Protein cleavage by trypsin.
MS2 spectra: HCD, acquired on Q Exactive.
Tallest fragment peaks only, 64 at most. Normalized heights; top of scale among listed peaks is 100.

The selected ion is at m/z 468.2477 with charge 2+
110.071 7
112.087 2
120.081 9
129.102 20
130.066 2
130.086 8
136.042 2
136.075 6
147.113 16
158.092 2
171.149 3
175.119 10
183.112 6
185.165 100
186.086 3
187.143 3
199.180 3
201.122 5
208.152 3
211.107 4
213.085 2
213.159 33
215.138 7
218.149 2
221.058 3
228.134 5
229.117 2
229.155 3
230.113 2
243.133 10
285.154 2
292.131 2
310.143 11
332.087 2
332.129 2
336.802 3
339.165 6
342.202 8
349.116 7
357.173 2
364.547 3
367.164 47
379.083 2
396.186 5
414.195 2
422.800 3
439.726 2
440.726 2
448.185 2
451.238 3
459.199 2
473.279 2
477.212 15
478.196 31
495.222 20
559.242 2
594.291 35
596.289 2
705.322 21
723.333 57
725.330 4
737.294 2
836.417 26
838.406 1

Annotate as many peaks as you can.
129.102: y1-H2O+, 130.086: y1-NH3+, 147.113: y1+, 158.092: int. QG-CO, 185.165: a2+, 186.086: int. QG, 201.122: int. EV-CO, 211.107: int. EV-H2O, 213.159: b2+, 215.138: int. LE-CO, 221.058: int. GM[Dioxidation], 228.134: int. VQ, 229.117: int. EV, 243.133: int. LE, 285.154: int. VQG, 292.131: y2-H2O+, 310.143: y2+, 339.165: int. EVQ-H2O, 342.202: b3+, 349.116: int. QGM[Dioxidation], 357.173: int. EVQ, 367.164: y3+, 414.195: int. EVQG, 448.185: int. VQGM[Dioxidation], 477.212: y4-H2O+, 478.196: y4-NH3+, 495.222: y4+, 594.291: y5+, 705.322: y6-H2O+, 723.333: y6+, 836.417: y7+

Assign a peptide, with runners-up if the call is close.
1. VLEVQGM[Dioxidation]K, 0.90